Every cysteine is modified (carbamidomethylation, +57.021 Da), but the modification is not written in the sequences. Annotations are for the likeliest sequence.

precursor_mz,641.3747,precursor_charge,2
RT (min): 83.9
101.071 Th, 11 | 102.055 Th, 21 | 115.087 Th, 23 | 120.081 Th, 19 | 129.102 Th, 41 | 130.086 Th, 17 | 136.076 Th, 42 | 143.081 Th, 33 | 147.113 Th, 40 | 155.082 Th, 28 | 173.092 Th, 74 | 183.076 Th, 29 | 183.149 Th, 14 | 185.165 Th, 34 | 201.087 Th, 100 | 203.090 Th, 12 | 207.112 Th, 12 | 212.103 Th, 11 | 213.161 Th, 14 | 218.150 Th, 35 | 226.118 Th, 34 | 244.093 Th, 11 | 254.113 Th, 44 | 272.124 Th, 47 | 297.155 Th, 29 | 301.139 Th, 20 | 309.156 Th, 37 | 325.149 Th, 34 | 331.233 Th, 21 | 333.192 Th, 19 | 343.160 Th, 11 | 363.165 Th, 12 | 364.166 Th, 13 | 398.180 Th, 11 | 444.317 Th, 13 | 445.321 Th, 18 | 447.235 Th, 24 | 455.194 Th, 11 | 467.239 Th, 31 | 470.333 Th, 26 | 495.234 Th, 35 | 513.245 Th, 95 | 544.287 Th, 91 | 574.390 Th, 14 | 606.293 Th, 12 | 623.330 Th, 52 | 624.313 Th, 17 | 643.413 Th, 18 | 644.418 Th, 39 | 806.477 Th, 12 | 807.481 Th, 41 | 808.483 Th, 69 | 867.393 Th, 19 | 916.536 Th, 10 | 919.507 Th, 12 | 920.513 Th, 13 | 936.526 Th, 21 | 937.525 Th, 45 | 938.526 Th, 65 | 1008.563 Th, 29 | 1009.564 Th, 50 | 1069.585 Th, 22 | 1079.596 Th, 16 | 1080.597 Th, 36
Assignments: 147.113 y1, 470.333 y4, 1069.585 y9, 213.161 b2, 129.102 y1-H2O, 130.086 y1-NH3, 937.525 y8-H2O, 938.526 y8-NH3, 185.165 a2, 101.071 imm(Q), 102.055 imm(E)
Ranking: {"LVNDEIQPILK": "probable"}
Modifications: none | Chemical formula: C58H100N14O18 | Precursor error: +0.7 ppm | Cleavages seen: 3 of 10 | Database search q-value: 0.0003 | Measured neutral mass: 1280.735 Da | Order not shown by the fragments: L1-V2, N3-Q7, P8-L10

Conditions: Enzyme: trypsin. Fragmentation | HCD.